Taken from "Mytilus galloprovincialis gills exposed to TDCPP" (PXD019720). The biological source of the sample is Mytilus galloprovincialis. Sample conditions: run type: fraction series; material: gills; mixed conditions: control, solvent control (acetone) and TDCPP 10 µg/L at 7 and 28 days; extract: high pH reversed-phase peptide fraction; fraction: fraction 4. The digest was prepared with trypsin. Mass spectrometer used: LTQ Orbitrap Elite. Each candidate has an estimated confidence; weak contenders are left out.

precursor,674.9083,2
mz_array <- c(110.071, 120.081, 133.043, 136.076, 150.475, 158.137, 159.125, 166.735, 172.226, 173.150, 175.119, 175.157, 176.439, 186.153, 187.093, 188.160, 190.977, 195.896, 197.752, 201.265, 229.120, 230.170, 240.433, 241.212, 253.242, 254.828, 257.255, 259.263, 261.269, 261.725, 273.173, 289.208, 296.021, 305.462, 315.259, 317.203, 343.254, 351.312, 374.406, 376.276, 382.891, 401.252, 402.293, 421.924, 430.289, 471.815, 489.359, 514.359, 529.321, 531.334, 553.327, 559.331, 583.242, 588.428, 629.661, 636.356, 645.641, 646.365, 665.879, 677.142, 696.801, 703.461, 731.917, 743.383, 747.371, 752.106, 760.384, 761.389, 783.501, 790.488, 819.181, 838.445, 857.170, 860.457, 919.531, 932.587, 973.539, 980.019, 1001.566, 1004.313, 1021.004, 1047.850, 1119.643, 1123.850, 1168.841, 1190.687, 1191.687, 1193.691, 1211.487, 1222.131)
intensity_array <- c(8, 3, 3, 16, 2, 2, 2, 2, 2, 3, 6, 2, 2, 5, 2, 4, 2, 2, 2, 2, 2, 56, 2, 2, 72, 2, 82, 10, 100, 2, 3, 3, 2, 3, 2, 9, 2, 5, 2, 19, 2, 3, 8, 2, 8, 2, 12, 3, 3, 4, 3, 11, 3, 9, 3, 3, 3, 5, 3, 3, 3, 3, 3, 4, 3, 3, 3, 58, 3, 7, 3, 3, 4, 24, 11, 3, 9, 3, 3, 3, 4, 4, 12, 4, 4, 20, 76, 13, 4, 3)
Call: (+229.16)-SLESDVLK(+229.16), 99%
Chemical formula: C54[13C]8H107N11[15N]2O19; Calculated mass: 1347.8015 Da; Precursor error: +0.4 ppm; Matched intensity: 31%; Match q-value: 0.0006; Source protein: General vesicular transport factor p115 (MGAL_10B080518, A0A8B6BYG9); Precursor neutral mass: 1347.802 Da
Identified fragments:
230.170  tag ion
289.208  a1
317.203  b1
376.276  y1
402.293  a2
430.289  b2
489.359  y2
531.334  a3
559.331  b3
588.428  y3
646.365  b4
703.461  y4
743.383  b5-H2O
761.389  b5
790.488  y5
860.457  b6
919.531  y6
973.539  b7